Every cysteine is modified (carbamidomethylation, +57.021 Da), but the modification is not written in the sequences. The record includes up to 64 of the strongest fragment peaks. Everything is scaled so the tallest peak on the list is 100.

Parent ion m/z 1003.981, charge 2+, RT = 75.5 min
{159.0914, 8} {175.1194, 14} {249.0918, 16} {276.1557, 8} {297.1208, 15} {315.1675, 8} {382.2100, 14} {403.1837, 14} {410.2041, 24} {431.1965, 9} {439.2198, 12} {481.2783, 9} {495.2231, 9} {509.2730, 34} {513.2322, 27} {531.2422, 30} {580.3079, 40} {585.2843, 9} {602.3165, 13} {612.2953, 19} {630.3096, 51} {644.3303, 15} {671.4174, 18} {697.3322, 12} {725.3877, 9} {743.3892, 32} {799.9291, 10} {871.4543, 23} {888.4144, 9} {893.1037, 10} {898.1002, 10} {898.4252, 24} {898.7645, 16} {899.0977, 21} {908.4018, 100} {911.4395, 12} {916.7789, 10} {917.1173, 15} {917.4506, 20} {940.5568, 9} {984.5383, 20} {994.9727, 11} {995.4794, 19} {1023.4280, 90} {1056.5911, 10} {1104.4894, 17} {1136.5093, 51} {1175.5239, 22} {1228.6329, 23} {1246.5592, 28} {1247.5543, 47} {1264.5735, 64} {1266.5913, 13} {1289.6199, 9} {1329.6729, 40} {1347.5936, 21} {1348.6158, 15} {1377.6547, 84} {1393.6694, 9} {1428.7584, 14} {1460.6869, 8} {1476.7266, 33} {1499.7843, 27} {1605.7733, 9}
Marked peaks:
mz,ion
276.1557,y2 +EK
439.2198,y3 +Y
908.4018,y7
1023.4280,y8 +D
1136.5093,y9 +I
1264.5735,y10 +Q
1377.6547,y11 +I
1476.7266,y12 +V
1605.7733,y13 +E
315.1675,b4
531.2422,b6 +SE
630.3096,b7 +V
743.3892,b8 +I
871.4543,b9 +Q
984.5383,b10 +I
1246.5592,y10-18
1247.5543,y10-17
513.2322,b6-18
612.2953,b7-18
725.3877,b8-18
602.3165,a7
994.9727,p-18^2+
995.4794,p-17^2+
403.1837,int. VSSE
Putative peptide: AGVSSEVIQIDPNEEYEK
Probability correct: 0.99
Modified residues: none
Backbone bonds with an ion: 10 of 17
From protein: Kin-2 (WBGene00113025, A0A2A6B2P1)
Location: 178-195
Taxon: Pristionchus pacificus
Precursor neutral mass: 2005.947 Da

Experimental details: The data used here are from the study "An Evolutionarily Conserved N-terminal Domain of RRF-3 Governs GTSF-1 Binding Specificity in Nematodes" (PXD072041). Species in the dataset: Caenorhabditis briggsae and Pristionchus pacificus. Sample conditions: material: whole animals (gravid adults); genotype: wild type; treatment: IgG control (rabbit IgG); time: adult; extract: immunoprecipitation. Proteolytic enzyme: trypsin. Instrument used: Q Exactive Plus. Fragmentation used: HCD.